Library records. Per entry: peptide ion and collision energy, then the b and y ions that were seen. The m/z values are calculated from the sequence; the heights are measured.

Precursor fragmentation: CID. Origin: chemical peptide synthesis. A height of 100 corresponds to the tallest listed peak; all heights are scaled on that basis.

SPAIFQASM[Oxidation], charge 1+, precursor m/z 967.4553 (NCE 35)
324.122=6 [y3]
369.213=8 [b4]
452.181=22 [y4]
516.282=17 [b5]
599.249=55 [y5]
644.340=53 [b6]
712.333=18 [y6]
715.377=100 [b7]
783.371=8 [y7]
802.409=41 [b8]
880.423=3 [y8]

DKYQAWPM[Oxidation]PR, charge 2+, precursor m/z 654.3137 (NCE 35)
244.129=8 [b2]
272.172=6 [y2]
351.673=1 [y5^2]
387.192=1 [y6^2]
407.193=16 [b3]
419.207=3 [y3]
445.214=1 [b7^2]
451.221=1 [y7^2]
516.260=100 [y4]
532.753=2 [y8^2]
535.251=6 [b4]
567.258=1 [b9^2]
596.800=33 [y9^2]
606.288=15 [b5]
702.339=70 [y5]
773.376=60 [y6]
792.367=38 [b6]
889.420=2 [b7]
901.435=44 [y7]
1036.456=5 [b8]
1064.498=45 [y8]
1133.508=1 [b9]

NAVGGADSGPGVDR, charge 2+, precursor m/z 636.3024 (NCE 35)
186.087=2 [b2]
285.156=24 [b3]
290.146=10 [y2]
342.177=4 [b4]
344.175=1 [y7^2]
389.214=1 [y3]
399.199=1 [b5]
401.688=1 [y8^2]
437.207=1 [y9^2]
446.236=1 [y4]
465.717=1 [y10^2]
470.236=4 [b6]
494.228=2 [y11^2]
543.762=52 [y12^2]
579.281=5 [y13^2]
585.263=10 [b7]
600.310=16 [y6]
672.295=5 [b8]
687.342=17 [y7]
729.316=4 [b9]
802.369=18 [y8]
826.369=1 [b10]
873.406=7 [y9]
883.390=1 [b11]
930.428=16 [y10]
982.459=10 [b12]
987.449=100 [y11]
1086.517=11 [y12]
1097.486=2 [b13]

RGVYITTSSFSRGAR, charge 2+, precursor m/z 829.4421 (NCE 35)
303.178=1 [y3]
313.198=1 [b3]
396.224=1 [b7^2]
459.279=1 [y4]
476.262=1 [b4]
483.256=1 [b9^2]
484.749=1 [y9^2]
535.273=1 [y10^2]
546.311=1 [y5]
556.790=1 [b10^2]
589.346=1 [b5]
600.306=1 [b11^2]
673.347=1 [y12^2]
678.357=2 [b12^2]
690.393=1 [b6]
693.379=1 [y6]
742.386=13 [b14^2]
751.392=100 [y14^2]
780.411=1 [y7]
867.443=1 [y8]
878.473=1 [b8]
965.505=1 [b9]
968.491=1 [y9]
1069.538=1 [y10]
1112.573=1 [b10]
1182.623=1 [y11]
1199.605=1 [b11]
1345.686=1 [y12]
1355.707=1 [b12]
1412.728=1 [b13]
1483.765=1 [b14]
1501.776=1 [y14]

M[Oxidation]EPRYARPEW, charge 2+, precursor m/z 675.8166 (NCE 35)
205.097=1 [y1]
277.085=6 [b2]
334.140=1 [y2]
347.155=1 [b5^2]
374.138=1 [b3]
411.201=1 [y6^2]
431.193=4 [y3]
460.724=5 [b7^2]
489.251=3 [y7^2]
509.250=1 [b8^2]
530.239=1 [b4]
537.778=100 [y8^2]
573.772=7 [b9^2]
587.294=2 [y4]
602.299=3 [y9^2]
658.331=13 [y5]
693.302=1 [b5]
764.340=1 [b6]
821.394=3 [y6]
920.441=2 [b7]
977.495=1 [y7]
1017.493=1 [b8]
1074.548=1 [y8]
1146.536=1 [b9]

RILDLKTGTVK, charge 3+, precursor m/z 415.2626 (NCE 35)
147.113=1 [y1]
174.118=1 [y3^2]
202.629=1 [y4^2]
246.181=1 [y2]
249.655=1 [b4^2]
253.153=1 [y5^2]
270.192=1 [b2]
306.197=1 [b5^2]
317.200=2 [y6^2]
347.229=1 [y3]
370.245=1 [b6^2]
373.742=100 [y7^2]
383.277=1 [b3]
404.250=2 [y4]
420.769=1 [b7^2]
431.256=1 [y8^2]
449.279=1 [b8^2]
498.303=66 [b4]
505.298=16 [y5]
544.340=1 [y10^2]
549.338=1 [b10^2]
611.388=5 [b5]
633.393=2 [y6]
739.482=1 [b6]
746.477=1 [y7]
840.530=1 [b7]
861.504=1 [y8]
897.552=1 [b8]
974.588=1 [y9]
998.599=1 [b9]
1087.672=1 [y10]

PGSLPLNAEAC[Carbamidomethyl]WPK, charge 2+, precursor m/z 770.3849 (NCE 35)
242.114=7 [b3]
244.166=4 [y2]
355.198=10 [b4]
430.245=4 [y3]
431.200=1 [y7^2]
452.250=2 [b5]
488.221=1 [y8^2]
544.763=1 [y9^2]
565.334=3 [b6]
590.276=4 [y4]
593.290=12 [y10^2]
649.832=6 [y11^2]
661.313=11 [y5]
679.377=3 [b7]
693.348=1 [y12^2]
721.858=1 [y13^2]
750.414=2 [b8]
790.355=11 [y6]
861.392=15 [y7]
879.457=3 [b9]
950.494=2 [b10]
975.435=16 [y8]
1088.519=6 [y9]
1110.525=2 [b11]
1185.572=100 [y10]
1296.604=5 [b12]
1298.656=2 [y11]
1385.688=1 [y12]
1393.657=1 [b13]
1442.710=1 [y13]